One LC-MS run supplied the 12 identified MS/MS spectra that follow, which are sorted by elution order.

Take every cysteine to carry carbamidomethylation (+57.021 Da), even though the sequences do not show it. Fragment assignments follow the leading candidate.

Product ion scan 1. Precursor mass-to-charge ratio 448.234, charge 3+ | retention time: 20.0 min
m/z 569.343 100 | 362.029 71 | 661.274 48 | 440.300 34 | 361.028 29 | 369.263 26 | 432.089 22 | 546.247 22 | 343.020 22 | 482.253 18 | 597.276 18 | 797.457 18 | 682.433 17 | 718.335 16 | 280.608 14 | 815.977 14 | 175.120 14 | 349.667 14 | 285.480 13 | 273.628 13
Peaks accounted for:
- y1, 175.120
- y4, 546.247
- y4^2, 273.628
- y5, 661.274
- b3, 369.263
- b4, 440.300
- b5, 569.343
- b6, 682.433
- b7, 797.457
- y5-CH4SO, 597.276
Proposed peptides:
* RIVAELDSM[Oxidation]HR (0.99)
Theoretical neutral mass: 1341.6823 Da
Matched intensity: 57%

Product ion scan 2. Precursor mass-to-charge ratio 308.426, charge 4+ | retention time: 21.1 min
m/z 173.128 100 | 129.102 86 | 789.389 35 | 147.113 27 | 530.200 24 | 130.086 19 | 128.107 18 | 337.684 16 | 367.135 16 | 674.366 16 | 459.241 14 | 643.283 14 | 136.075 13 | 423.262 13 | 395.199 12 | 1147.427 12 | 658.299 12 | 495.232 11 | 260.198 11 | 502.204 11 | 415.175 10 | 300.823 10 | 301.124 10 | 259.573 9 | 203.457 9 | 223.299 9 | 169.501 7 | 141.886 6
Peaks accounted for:
- y1, 147.113
- y2, 260.198
- y3, 423.262
- y6, 674.366
- y6^2, 337.684
- y7, 789.389
- y7^2, 395.199
- y8^2, 459.241
- y1-H2O, 129.102
- y1-NH3, 130.086
- a2, 173.128
- internal DGGH, 367.135
- internal GGHY, 415.175
- immonium Y, 136.075
Proposed peptides:
* SIIKDGGHYLK (0.99)
Theoretical neutral mass: 1229.6768 Da
Matched intensity: 71%

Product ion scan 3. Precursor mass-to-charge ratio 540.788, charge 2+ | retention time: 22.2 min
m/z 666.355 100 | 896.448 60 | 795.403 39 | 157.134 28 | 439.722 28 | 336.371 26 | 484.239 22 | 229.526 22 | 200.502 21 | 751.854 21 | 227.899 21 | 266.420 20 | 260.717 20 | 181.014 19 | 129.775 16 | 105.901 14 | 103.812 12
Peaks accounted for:
- y6, 666.355
- y7, 795.403
- y8, 896.448
- y9^2, 484.239
- y8-H2O^2, 439.722
- a2, 157.134
Proposed peptides:
* LATESGAYIR (0.90)
Theoretical neutral mass: 1079.5611 Da
Matched intensity: 57%

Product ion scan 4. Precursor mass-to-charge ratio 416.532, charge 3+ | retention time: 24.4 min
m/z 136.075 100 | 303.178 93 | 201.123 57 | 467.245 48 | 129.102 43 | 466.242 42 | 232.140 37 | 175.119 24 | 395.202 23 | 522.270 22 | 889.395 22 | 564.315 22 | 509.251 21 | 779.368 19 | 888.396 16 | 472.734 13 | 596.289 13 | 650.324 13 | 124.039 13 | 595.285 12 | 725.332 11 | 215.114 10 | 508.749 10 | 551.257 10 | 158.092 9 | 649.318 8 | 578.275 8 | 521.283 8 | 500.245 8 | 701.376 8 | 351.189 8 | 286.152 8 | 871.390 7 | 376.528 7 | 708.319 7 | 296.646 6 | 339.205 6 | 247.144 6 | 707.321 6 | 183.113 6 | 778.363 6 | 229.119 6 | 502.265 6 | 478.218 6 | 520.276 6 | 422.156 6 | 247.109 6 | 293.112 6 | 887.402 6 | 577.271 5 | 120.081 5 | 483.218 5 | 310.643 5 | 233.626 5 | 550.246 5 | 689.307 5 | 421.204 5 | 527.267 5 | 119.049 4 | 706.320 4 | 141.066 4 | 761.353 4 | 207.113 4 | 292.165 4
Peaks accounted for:
- y1, 175.119
- y4, 564.315
- y5, 701.376
- y5^2, 351.189
- y7^2, 472.734
- y8^2, 522.270
- y1-NH3, 158.092
- y2-H2O, 286.152
- b2-CH4SO, 141.066
- b5-CH4SO, 483.218
- prec-CH4SO^3, 395.202
- immonium F, 120.081
Proposed peptides:
* GM[Oxidation]VNEHFLER (0.90)
Theoretical neutral mass: 1246.5765 Da
Matched intensity: 16%
Looks chimeric with: DLKYEEYAGR, 3+, precursor 415.20. Ions: b2 229.119, y2 232.140, y3 303.178, y4 466.242, b4 520.276, y5 595.285, b5 649.318, b6 778.363

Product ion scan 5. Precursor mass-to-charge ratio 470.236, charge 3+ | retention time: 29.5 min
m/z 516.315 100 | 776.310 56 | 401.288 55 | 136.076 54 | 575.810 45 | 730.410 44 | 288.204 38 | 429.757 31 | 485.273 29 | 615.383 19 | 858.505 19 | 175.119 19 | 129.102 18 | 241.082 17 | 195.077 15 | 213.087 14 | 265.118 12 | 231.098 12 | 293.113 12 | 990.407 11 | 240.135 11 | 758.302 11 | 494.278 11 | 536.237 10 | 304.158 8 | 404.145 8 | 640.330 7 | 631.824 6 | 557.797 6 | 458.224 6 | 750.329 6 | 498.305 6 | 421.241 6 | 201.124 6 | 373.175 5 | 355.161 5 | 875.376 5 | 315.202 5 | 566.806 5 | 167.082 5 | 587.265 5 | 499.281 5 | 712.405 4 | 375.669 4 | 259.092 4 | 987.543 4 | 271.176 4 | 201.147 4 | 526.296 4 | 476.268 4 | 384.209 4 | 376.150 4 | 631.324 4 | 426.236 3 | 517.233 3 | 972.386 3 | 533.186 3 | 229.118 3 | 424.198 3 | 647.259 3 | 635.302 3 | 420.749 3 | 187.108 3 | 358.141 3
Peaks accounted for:
- y1, 175.119
- y2, 288.204
- y3, 401.288
- y3^2, 201.147
- y4, 516.315
- y5, 615.383
- y6, 730.410
- y7, 858.505
- y7^2, 429.757
- y8, 987.543
- y8^2, 494.278
- y9^2, 575.810
- y9^3, 384.209
- y10^2, 640.330
- b2, 259.092
- y2-NH3, 271.176
- y4-H2O, 498.305
- y6-H2O, 712.405
- y7-H2O^2, 420.749
- y7-NH3^2, 421.241
- y8-H2O^2, 485.273
- y9-H2O^2, 566.806
- y10-H2O^2, 631.324
- b2-H2O, 241.082
- b3-H2O, 404.145
- b4-H2O, 533.186
- b6-H2O, 776.310
- b7-H2O, 875.376
- b8-H2O, 990.407
- a2, 231.098
- internal DL-CO, 201.124
- internal DL, 229.118
- internal EY-CO, 265.118
- internal EY, 293.113
- internal EKD-H2O, 355.161
- internal EKD, 373.175
- internal KDVD, 458.224
- internal YEKD, 536.237
- immonium Y, 136.076
Proposed peptides:
* EEYEKDVDLLR (0.99)
Theoretical neutral mass: 1407.6882 Da
Matched intensity: 82%

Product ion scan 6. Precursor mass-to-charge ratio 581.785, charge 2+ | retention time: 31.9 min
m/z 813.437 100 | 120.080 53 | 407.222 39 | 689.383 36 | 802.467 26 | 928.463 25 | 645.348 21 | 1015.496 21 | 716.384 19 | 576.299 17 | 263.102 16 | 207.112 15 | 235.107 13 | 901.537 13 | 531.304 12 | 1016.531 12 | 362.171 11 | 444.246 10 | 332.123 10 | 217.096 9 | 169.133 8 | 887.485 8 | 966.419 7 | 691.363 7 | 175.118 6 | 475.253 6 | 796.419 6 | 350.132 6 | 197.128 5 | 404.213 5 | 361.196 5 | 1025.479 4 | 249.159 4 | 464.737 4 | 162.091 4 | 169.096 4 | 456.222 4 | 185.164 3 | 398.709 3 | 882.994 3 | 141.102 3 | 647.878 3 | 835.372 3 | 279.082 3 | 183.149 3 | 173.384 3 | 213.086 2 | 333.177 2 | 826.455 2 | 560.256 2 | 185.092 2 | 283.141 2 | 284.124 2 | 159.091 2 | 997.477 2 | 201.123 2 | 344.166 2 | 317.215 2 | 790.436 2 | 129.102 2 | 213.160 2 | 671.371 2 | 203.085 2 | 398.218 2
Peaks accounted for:
- y1, 175.118
- y2, 361.196
- y4, 531.304
- y5, 645.348
- y6, 716.384
- y7, 813.437
- y7^2, 407.222
- y8, 928.463
- y8^2, 464.737
- y9, 1015.496
- b2, 235.107
- b3, 350.132
- y7-NH3^2, 398.709
- y8-NH3^2, 456.222
- y9-H2O, 997.477
- b2-H2O, 217.096
- b3-H2O, 332.123
- a2, 207.112
- internal PA-CO, 141.102
- internal PA, 169.096
- internal DP-CO, 185.092
- internal DP, 213.086
- internal PAN, 283.141
- internal DPA, 284.124
- immonium F, 120.080
- immonium W, 159.091
Proposed peptides:
* FSDPANGLWR (0.99)
Theoretical neutral mass: 1161.5567 Da
Matched intensity: 61%

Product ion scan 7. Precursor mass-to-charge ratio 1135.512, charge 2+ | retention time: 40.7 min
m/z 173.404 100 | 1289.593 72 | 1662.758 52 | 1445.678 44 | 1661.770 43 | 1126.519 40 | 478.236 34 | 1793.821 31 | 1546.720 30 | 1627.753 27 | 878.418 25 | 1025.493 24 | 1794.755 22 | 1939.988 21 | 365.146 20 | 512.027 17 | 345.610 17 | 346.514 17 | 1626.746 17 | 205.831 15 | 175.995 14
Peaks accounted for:
- y8, 878.418
- y9, 1025.493
- y10, 1126.519
- y11, 1289.593
- y13, 1445.678
- y14, 1546.720
- y15, 1661.770
- b3, 365.146
- b4, 478.236
Proposed peptides:
* SYNLMDTGVYTFEVDTDATK (0.90)
Theoretical neutral mass: 2269.0096 Da
Matched intensity: 49%

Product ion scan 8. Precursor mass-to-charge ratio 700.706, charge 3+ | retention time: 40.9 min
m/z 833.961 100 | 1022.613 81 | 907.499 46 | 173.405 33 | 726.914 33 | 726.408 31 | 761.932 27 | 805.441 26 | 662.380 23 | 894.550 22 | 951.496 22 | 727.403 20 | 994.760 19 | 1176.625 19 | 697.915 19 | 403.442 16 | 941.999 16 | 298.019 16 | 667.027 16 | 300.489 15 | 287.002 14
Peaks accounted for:
- y8, 894.550
- y10, 1022.613
- y13^2, 662.380
- y15^2, 726.408
- y16^2, 761.932
- y17^2, 805.441
- y18^2, 833.961
- y19^2, 907.499
- y20-H2O^2, 941.999
- y15^2 M+1, 726.914
Proposed peptides:
* GAASFGSAGAMAVGAGIVHLVTR (0.90)
Theoretical neutral mass: 2099.0946 Da
Matched intensity: 66%

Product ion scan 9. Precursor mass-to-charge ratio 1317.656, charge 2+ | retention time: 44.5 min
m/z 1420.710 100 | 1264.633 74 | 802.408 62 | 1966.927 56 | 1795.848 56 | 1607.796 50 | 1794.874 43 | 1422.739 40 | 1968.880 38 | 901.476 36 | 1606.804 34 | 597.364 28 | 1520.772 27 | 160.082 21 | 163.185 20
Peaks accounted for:
- y7, 802.408
- y8, 901.476
- y13, 1420.710
- y15, 1606.804
- y17, 1794.874
- y19, 1966.927
- b6, 597.364
- y15 M+1, 1607.796
Proposed peptides:
* EILVAAAGDGMSVGVAEYVAQEELGR (0.90)
Theoretical neutral mass: 2633.3007 Da
Matched intensity: 60%

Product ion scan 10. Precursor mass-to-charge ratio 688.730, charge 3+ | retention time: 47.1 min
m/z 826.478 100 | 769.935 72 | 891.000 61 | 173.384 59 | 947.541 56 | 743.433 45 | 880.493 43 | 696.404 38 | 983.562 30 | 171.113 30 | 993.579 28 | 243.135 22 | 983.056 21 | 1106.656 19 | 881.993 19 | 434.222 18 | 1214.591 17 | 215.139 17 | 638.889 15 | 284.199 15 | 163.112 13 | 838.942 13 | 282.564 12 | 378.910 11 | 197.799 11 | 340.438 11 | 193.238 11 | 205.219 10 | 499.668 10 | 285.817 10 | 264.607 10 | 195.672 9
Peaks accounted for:
- y4, 434.222
- y7, 743.433
- y8, 880.493
- y9, 993.579
- y10, 1106.656
- y12^2, 638.889
- y13^2, 696.404
- y14^2, 769.935
- y15^2, 826.478
- y16^2, 891.000
- y17^2, 947.541
- y18^2, 983.056
- b2, 171.113
- b3, 284.199
- y16-H2O^2, 881.993
- internal LE-CO, 215.139
- internal LE, 243.135
- y18^2 M+1, 983.562
Proposed peptides:
* VALELFDGLLLHPLVGETK (0.99)
Theoretical neutral mass: 2063.1667 Da
Matched intensity: 76%

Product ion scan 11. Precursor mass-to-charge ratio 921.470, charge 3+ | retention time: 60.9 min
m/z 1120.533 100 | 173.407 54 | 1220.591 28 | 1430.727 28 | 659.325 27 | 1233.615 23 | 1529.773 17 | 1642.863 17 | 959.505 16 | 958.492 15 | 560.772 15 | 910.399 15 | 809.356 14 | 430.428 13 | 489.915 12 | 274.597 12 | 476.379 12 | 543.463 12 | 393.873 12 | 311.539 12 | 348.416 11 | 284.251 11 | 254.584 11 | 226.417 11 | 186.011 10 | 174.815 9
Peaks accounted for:
- y7, 809.356
- y8, 910.399
- y10, 1120.533
- y10^2, 560.772
- y11, 1233.615
- y17^2, 959.505
- b9, 958.492
- b11, 1220.591
- b13, 1430.727
- b15, 1642.863
Proposed peptides:
* YGLDPADLIFDPLVLPITTGMEESR (0.90)
Theoretical neutral mass: 2761.3884 Da
Matched intensity: 52%

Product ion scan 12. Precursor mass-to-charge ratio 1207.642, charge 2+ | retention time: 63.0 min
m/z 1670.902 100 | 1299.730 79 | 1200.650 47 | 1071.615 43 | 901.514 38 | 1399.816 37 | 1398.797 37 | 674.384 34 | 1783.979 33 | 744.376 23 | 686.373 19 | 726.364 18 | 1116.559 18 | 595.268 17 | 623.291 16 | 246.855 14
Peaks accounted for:
- y6, 674.384
- y8, 901.514
- y10, 1071.615
- y11, 1200.650
- y12, 1299.730
- y13, 1398.797
- y16, 1670.902
- y17, 1783.979
- b7, 744.376
- b7-H2O, 726.364
Proposed peptides:
* AETLSEIGSQVVEGIQVIEGVTR (0.90)
Theoretical neutral mass: 2413.2700 Da
Matched intensity: 79%

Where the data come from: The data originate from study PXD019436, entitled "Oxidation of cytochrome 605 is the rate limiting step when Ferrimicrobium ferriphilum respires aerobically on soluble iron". The sample was obtained from Ferrimicrobium acidiphilum DSM 19497. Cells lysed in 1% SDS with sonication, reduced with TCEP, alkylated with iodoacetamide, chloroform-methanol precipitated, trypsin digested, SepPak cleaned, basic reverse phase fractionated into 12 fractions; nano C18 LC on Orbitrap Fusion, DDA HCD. Recorded for this sample: strain: DSM 19497; material: cells. Digestion enzyme: trypsin. Tandem mass spectra were obtained on Orbitrap Fusion by means of HCD fragmentation.